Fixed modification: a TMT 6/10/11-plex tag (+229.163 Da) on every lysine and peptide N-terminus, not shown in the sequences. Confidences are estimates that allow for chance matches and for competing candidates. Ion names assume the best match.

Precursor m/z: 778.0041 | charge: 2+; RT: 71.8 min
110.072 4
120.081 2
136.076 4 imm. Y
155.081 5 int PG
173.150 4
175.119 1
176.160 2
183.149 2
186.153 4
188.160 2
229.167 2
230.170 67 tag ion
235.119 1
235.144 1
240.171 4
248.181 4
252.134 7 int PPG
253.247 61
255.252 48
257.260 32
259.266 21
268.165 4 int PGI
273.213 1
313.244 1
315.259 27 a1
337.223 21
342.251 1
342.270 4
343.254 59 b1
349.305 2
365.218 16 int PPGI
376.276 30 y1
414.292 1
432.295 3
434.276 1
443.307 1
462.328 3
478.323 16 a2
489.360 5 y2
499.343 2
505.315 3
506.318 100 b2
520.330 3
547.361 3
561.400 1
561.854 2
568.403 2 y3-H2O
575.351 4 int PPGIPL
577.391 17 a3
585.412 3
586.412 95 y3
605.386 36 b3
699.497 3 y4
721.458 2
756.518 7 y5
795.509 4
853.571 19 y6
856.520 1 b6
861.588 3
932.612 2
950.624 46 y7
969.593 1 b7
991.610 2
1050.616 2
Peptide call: IYVPPGIPLK, 99%
Modified residues: only the fixed ones
Formula: C71[13C]8H129N13[15N]2O16
Mass error: -0.9 ppm
Share of listed intensity explained: 68%
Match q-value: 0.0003
Measured neutral mass: 1553.994 Da
Order not fixed by the main ion series: none

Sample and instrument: Sampled organism(s): Lathyrus oleraceus subsp. oleraceus. The sample: material: seed protein isolate. enzyme=trypsin. Instrument | Q Exactive.